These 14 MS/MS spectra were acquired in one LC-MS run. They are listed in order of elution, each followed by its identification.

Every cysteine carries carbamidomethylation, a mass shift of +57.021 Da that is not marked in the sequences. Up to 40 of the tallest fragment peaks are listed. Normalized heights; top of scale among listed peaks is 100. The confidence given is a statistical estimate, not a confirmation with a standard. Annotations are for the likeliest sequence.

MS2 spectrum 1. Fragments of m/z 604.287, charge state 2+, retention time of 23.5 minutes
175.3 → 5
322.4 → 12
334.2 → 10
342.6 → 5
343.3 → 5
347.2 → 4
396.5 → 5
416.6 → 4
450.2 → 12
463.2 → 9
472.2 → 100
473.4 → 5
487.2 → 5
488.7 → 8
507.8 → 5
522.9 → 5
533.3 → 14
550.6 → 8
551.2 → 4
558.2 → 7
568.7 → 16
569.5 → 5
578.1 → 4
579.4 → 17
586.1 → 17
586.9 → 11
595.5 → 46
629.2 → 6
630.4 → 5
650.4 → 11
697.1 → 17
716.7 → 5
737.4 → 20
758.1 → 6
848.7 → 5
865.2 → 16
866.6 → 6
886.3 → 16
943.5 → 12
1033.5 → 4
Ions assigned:
175.3 → y1
322.4 → y2
343.3 → b4
450.2 → y3
488.7 → y8-H2O^2+
533.3 → y9^2+
558.2 → b6
568.7 → y10^2+
579.4 → y4
595.5 → p-H2O^2+
629.2 → b7
650.4 → y5
737.4 → y6
758.1 → b8
865.2 → y7
886.3 → b9
1033.5 → b10
Suggested sequence: AAAEQSAEQFR
Estimated confidence: 99%
Calculated mass: 1206.5629 Da; Matched intensity: 46%

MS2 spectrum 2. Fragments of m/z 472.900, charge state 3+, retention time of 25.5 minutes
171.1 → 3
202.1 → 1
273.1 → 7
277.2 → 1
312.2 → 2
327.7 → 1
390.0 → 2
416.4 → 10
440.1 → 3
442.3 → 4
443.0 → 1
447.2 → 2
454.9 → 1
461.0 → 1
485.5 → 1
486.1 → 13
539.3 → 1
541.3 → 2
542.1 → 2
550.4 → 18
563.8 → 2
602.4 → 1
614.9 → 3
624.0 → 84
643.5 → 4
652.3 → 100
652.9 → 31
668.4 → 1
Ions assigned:
171.1 → b2
416.4 → y10^3+
442.3 → y7^2+
447.2 → b4
486.1 → y8^2+
541.3 → y9-H2O^2+
550.4 → y9^2+
614.9 → y10-H2O^2+
624.0 → y10^2+
643.5 → y11-H2O^2+
652.3 → y11^2+
Suggested sequence: IGFESSQEVQHR
Estimated confidence: 99%
Calculated mass: 1415.6793 Da; Matched intensity: 80%; Taxon: Oryza sativa

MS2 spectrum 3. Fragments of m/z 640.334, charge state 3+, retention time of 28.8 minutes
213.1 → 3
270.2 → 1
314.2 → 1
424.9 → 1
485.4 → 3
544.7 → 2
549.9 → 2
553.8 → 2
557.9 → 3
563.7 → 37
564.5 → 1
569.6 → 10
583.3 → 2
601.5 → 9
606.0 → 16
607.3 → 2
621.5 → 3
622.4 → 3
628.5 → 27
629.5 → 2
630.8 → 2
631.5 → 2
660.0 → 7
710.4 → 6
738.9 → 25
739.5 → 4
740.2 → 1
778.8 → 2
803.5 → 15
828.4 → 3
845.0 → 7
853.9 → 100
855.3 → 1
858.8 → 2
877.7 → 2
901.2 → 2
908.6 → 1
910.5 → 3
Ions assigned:
213.1 → b2
485.4 → y9^2+
553.8 → b10^2+
563.7 → y16-H2O^3+
569.6 → y16^3+
601.5 → b6
622.4 → y11-H2O^2+
710.4 → y13^2+
738.9 → y14^2+
803.5 → y15^2+
828.4 → b16-H2O^2+
845.0 → y16-H2O^2+
853.9 → y16^2+
910.5 → y17^2+
Suggested sequence: VLTEGTGYERPNEGAVVK
Estimated confidence: 99%
Calculated mass: 1917.9796 Da; Matched intensity: 72%

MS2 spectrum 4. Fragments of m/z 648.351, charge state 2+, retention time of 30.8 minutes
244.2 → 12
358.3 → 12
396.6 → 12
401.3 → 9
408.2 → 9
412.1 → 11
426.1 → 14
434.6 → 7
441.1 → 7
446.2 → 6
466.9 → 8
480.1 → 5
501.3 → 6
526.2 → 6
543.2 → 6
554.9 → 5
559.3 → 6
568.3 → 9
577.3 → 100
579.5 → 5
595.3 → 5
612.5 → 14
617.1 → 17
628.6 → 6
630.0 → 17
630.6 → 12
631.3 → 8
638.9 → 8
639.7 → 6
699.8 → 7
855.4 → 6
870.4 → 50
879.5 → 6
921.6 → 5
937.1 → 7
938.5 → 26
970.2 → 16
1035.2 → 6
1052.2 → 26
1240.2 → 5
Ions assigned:
244.2 → y2
358.3 → y3
408.2 → b5-H2O
426.1 → b5
577.3 → y11^2+
870.4 → y8
921.6 → b10-NH3
938.5 → b10
Suggested sequence: AAPSVAVDNLNPK
Estimated confidence: 90%
Calculated mass: 1294.6881 Da; Matched intensity: 45%

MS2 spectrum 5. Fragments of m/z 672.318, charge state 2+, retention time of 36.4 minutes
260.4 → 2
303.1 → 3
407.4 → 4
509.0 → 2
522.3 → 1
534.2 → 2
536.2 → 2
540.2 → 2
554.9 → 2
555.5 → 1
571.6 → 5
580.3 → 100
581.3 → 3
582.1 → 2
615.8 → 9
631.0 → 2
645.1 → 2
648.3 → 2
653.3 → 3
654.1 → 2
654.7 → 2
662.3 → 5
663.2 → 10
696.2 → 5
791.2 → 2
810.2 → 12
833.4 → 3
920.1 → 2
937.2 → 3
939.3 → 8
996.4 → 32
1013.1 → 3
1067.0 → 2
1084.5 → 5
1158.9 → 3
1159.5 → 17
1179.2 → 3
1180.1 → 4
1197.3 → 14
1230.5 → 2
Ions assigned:
407.4 → y3
534.2 → b5
536.2 → y4
580.3 → y9^2+
615.8 → y10^2+
648.3 → b6
663.2 → p-H2O^2+
696.2 → y5
791.2 → b7-NH3
810.2 → y6
937.2 → b8
939.3 → y7
996.4 → y8
1084.5 → b9
1159.5 → y9
1197.3 → b10
Suggested sequence: LAYGENCEFIK
Estimated confidence: 99%
Calculated mass: 1342.6227 Da; Matched intensity: 79%

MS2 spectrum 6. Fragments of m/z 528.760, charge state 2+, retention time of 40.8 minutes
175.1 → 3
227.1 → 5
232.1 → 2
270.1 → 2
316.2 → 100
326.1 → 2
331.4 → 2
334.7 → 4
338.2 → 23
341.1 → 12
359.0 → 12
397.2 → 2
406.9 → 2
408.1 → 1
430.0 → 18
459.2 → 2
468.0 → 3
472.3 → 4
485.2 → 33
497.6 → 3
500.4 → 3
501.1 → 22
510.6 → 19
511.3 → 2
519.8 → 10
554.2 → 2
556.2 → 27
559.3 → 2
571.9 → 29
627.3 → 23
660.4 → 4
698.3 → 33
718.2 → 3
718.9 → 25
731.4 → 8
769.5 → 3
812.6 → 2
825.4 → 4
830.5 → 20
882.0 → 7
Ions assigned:
175.1 → y1
270.1 → b3-H2O
338.2 → y2
341.1 → b4-H2O
359.0 → b4
430.0 → b5
472.3 → y9^2+
485.2 → y3
501.1 → b6
519.8 → p-H2O^2+
554.2 → b7-H2O
556.2 → y4
627.3 → y5
698.3 → y6
769.5 → y7
Suggested sequence: (ac)-ASSAAAAFYR
Estimated confidence: 99%
Calculated mass: 1055.5036 Da; Matched intensity: 47%

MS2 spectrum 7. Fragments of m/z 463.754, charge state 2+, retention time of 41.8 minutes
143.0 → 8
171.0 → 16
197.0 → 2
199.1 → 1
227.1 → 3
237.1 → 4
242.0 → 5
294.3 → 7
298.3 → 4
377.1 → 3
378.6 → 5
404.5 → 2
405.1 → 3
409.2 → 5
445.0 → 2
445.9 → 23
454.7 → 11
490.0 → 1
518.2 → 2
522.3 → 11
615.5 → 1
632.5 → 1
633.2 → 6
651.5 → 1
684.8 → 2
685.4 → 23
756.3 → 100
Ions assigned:
143.0 → a2
171.0 → b2
242.0 → b3
294.3 → y2
377.1 → a4
378.6 → y6^2+
405.1 → b4
409.2 → y3
454.7 → p-H2O^2+
518.2 → b5
522.3 → y4
633.2 → b6
685.4 → y5
756.3 → y6
Suggested sequence: GIAYIDFK
Estimated confidence: 99%
Calculated mass: 925.4909 Da; Matched intensity: 81%; Taxon: Oryza sativa

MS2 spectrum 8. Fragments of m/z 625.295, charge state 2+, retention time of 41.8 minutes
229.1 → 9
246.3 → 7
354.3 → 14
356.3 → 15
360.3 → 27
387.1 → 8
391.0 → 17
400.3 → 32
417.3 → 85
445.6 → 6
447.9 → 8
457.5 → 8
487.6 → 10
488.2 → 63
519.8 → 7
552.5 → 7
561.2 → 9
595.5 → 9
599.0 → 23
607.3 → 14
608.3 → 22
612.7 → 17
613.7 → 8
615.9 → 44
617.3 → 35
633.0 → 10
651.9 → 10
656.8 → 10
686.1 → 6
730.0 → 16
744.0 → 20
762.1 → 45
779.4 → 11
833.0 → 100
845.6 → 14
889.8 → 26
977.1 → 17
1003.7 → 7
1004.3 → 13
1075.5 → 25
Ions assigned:
229.1 → y2-NH3
246.3 → y2
360.3 → y3
387.1 → b3-H2O
400.3 → y4-NH3
417.3 → y4
487.6 → y9^2+
488.2 → y5
561.2 → y10^2+
615.9 → p-H2O^2+
617.3 → y6
762.1 → b6
845.6 → y8
1004.3 → b9
1075.5 → b10
Suggested sequence: (ac)-SFQDLEAGNAR
Estimated confidence: 99%
Calculated mass: 1248.5735 Da; Matched intensity: 51%; Taxon: Oryza sativa

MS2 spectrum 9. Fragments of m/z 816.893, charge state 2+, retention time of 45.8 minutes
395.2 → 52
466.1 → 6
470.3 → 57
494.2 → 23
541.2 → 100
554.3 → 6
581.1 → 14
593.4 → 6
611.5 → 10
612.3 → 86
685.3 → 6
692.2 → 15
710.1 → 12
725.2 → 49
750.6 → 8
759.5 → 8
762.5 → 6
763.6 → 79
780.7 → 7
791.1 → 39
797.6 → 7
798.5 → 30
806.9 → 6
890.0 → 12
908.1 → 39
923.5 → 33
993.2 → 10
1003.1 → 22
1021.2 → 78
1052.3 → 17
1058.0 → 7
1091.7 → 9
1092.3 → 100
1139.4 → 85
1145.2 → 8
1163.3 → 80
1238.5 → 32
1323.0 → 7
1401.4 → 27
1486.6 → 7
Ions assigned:
395.2 → b3
466.1 → a4
470.3 → y3
494.2 → b4
541.2 → y4
581.1 → b5
612.3 → y5
692.2 → b6-H2O
710.1 → b6
725.2 → y6
791.1 → b7-H2O
908.1 → b8
923.5 → y8
1021.2 → b9
1052.3 → y9
1092.3 → b10
1139.4 → y10
1145.2 → b11-H2O
1163.3 → b11
1238.5 → y11
1401.4 → y12
1486.6 → b13
Suggested sequence: CAYVSEVVLAACYK
Estimated confidence: 99%
Calculated mass: 1631.7688 Da; Matched intensity: 80%

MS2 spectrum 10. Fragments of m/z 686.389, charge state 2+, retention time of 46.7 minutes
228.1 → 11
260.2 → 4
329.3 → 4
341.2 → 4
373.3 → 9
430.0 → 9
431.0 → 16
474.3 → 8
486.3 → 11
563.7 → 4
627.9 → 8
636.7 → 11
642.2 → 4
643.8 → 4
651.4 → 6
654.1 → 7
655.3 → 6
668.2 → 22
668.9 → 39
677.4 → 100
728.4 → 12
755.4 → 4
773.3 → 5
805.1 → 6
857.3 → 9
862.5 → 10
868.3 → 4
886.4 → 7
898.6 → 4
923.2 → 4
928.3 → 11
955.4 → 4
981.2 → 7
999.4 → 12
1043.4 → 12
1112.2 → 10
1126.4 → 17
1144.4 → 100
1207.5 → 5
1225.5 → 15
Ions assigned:
228.1 → b2
260.2 → y2
329.3 → b3
373.3 → y3
486.3 → y4
563.7 → y10-H2O^2+
627.9 → y11-H2O^2+
636.7 → y11^2+
677.4 → p-H2O^2+
728.4 → y6
755.4 → b7-H2O
773.3 → b7
857.3 → y7
868.3 → b8-H2O
886.4 → b8
928.3 → y8
981.2 → b9-H2O
999.4 → b9
1043.4 → y9
1126.4 → y10-H2O
1144.4 → y10
1207.5 → b11-H2O
1225.5 → b11
Suggested sequence: VQTDAEELLIIK
Estimated confidence: 99%
Calculated mass: 1370.7657 Da; Matched intensity: 70%

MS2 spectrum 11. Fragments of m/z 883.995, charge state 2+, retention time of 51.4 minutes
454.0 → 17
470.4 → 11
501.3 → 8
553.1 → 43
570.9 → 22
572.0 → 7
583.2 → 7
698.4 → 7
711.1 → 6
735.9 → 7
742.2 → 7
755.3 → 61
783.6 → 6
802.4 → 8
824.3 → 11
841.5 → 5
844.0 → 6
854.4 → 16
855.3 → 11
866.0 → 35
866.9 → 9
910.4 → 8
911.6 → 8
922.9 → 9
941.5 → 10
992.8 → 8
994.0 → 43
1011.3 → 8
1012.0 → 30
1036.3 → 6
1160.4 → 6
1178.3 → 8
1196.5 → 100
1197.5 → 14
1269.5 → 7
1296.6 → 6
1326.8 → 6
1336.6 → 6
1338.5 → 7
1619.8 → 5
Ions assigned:
454.0 → b5-H2O
470.4 → y4
553.1 → b6-H2O
570.9 → b6 or y5
755.3 → y7 or b8
854.4 → y8
855.3 → y8 isotope
941.5 → y9
1196.5 → y12 or b13
1269.5 → a14
Suggested sequence: (ac)-AGTVTVPSASVPSTPLLK
Estimated confidence: 90%
Calculated mass: 1765.9826 Da; Matched intensity: 50%

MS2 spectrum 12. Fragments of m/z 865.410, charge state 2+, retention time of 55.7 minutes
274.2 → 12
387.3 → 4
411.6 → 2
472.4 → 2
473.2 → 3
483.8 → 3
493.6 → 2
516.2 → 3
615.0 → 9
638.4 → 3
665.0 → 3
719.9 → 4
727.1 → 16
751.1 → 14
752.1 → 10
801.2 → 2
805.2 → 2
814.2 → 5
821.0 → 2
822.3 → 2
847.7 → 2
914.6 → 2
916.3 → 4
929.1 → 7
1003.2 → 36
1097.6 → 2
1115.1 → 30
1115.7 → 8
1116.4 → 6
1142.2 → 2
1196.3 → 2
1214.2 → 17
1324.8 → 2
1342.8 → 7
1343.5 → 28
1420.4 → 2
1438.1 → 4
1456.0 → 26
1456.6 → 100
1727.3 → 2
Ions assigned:
274.2 → y3
387.3 → y4
516.2 → y5
615.0 → y6
727.1 → b6
801.2 → y8
814.2 → b7
916.3 → y9
929.1 → b8
1003.2 → y10
1115.1 → b10
1116.4 → y11
1196.3 → b11-H2O
1214.2 → b11
1343.5 → b12
1456.6 → b13
Suggested sequence: DLQQEISDGEVEIPSA
Estimated confidence: 99%
Calculated mass: 1728.8054 Da; Matched intensity: 71%

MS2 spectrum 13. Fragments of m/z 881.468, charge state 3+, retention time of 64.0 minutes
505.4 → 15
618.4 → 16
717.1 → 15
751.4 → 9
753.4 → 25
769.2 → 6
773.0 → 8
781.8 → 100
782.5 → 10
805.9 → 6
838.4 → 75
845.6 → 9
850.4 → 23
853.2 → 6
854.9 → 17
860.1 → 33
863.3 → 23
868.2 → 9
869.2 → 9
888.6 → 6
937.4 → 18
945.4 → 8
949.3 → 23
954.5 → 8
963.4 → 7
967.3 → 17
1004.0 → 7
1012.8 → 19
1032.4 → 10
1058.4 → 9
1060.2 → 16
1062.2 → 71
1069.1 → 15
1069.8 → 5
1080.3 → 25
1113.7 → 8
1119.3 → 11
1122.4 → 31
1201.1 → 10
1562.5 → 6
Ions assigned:
618.4 → y5 or b13^2+
717.1 → y6
751.4 → b8-H2O
753.4 → y13^2+
769.2 → b8
773.0 → y14-H2O^2+
781.8 → y14^2+
805.9 → b16^2+
838.4 → y15^2+
850.4 → b9-H2O
863.3 → b17^2+
868.2 → b9
937.4 → y17^2+
949.3 → b10-H2O
954.5 → b19-H2O^2+
963.4 → b19^2+
967.3 → b10
1004.0 → b20-H2O^2+
1012.8 → b20^2+
1032.4 → y9
1069.8 → b21^2+
1080.3 → b11
1113.7 → y21-H2O^2+
1122.4 → y21^2+
1562.5 → y14
Suggested sequence: LATIPSSVVVLGPDNFDSIVLDENK
Estimated confidence: 90%
Calculated mass: 2641.3851 Da; Matched intensity: 67%; Taxon: Oryza sativa

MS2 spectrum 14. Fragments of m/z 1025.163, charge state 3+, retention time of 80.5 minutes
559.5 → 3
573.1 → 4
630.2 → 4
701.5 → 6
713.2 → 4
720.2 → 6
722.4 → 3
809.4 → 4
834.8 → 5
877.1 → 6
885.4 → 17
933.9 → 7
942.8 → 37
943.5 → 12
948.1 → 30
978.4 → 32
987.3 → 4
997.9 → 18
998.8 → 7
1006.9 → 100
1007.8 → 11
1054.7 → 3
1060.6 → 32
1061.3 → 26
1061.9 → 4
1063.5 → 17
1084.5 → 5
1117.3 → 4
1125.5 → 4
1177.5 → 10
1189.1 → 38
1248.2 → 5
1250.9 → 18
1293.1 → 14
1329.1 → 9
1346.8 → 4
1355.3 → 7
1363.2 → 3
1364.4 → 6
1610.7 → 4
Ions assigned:
573.1 → b5
630.2 → y7
713.2 → y15^2+
720.2 → b6
885.4 → y10 or y18^2+
933.9 → y19-H2O^2+
942.8 → y19^2+
948.1 → b8
978.4 → y20^2+
997.9 → y21-H2O^2+
1006.9 → y21^2+
1061.3 → b9
1063.5 → y22^2+
1177.5 → y24^2+
1250.9 → y25^2+
1329.1 → b26^2+
Suggested sequence: (ac)-ATLNMFDILGADDNDDPSQLLAAAAAAAQK
Estimated confidence: 90%
Calculated mass: 3072.4710 Da; Matched intensity: 64%; Taxon: Oryza sativa

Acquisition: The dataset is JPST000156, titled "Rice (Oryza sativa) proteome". Sample species: Oryza sativa. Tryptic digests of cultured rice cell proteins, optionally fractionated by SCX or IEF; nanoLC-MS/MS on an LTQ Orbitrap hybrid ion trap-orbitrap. Recorded for this sample: material: undifferentiated cultured cells; extract: tryptic digest; fraction: SCX flow-through. The digestion used trypsin. Spectra were recorded on LTQ Orbitrap using CID fragmentation. The fragment scans are low resolution (about ±0.5 m/z).